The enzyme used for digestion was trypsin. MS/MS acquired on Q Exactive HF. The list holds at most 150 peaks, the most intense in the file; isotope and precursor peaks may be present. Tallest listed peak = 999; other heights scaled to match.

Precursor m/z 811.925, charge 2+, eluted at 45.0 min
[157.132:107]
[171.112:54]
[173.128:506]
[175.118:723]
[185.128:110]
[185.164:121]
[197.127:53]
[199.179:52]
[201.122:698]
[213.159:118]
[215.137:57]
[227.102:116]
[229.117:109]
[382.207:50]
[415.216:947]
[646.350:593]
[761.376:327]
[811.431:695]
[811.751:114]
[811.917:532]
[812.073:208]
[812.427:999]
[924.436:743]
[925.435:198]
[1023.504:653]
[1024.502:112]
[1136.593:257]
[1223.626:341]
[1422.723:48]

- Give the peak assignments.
  y1 +R: 175.118
y6: 646.350
y7 +N(+0.98): 761.376
y8 +Y: 924.436
y9 +V: 1023.504
y10 +I: 1136.593
y11 +S: 1223.626
y13 +AQ: 1422.723
b2 +TV: 201.122
b4-H2O: 382.207
a2: 173.128
precursor++: 811.917
internal-AL-CO: 157.132
internal-VA: 171.112
internal-AL: 185.128
internal-IV-CO: 185.164
internal-IV: 213.159
y8 isotope: 925.435
y9 isotope: 1024.502

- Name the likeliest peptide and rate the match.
  TVAQSIVYN(+0.98)ALEGTR - 99%